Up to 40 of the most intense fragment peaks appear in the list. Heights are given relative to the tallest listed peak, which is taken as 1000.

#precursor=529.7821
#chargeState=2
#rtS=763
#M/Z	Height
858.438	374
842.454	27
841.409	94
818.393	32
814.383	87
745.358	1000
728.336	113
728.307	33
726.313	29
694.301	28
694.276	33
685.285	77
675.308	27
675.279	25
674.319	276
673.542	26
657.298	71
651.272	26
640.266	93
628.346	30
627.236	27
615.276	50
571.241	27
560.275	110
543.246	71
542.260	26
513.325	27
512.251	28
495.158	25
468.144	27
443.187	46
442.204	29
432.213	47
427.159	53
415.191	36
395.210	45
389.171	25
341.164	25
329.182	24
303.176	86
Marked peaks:
303.176	y2
415.191	y3-NH3
432.213	y3
443.187	internal ANQE
542.260	y4-H2O
543.246	y4-NH3
560.275	y4
657.298	y5-NH3
674.319	y5
728.336	y6-NH3
745.358	y6
841.409	y7-NH3
858.438	y7
Possible identities:
1. SLIANQEQR, probability 0.99
Modifications: none; Explained intensity: 70%; Bond coverage: 6 of 8; Neutral mass: 1057.550 Da

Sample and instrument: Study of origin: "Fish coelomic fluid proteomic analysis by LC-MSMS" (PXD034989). The protease used was trypsin. Analysis was carried out on timsTOF Pro.